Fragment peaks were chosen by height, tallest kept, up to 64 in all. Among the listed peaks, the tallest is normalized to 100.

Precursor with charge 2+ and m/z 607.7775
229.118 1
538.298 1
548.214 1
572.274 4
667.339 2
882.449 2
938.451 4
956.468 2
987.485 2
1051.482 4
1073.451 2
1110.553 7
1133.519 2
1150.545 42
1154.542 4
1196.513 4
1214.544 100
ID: REM(ox)DELRSY - 90%
PTMs: oxidation on M3
Formula: C49H79N15O19S
Bond coverage: 2 of 8
Source protein: Coiled-coil domain-containing protein 25 (CCDC25, Q86WR0)
Residues: 178-186
Neutral mass: 1213.540 Da
Order taken from the database: R1-D4, L6-Y9
Matched peaks:
229.118 1 ?
538.298 1 y4
548.214 1 b4
572.274 4 ?
667.339 2 y5
882.449 2 b7-CH4SO
938.451 4 ?
956.468 2 ?
987.485 2 ?
1051.482 4 ?
1073.451 2 ?
1110.553 7 ?
1133.519 2 ?
1150.545 42 ?
1154.542 4 ?
1196.513 4 ?
1214.544 100 precursor

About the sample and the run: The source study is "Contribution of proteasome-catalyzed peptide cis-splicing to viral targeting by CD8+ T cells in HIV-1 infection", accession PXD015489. Sample from Homo sapiens. Sample details: strain: C8166; material: T cell line cells; treatment: HIV-1 IIIB infection; extract: HLA class I-bound peptides (W6/32 immunoprecipitation). Which protease was used? None; the peptides were measured undigested. Analysis was carried out on Orbitrap Fusion Lumos.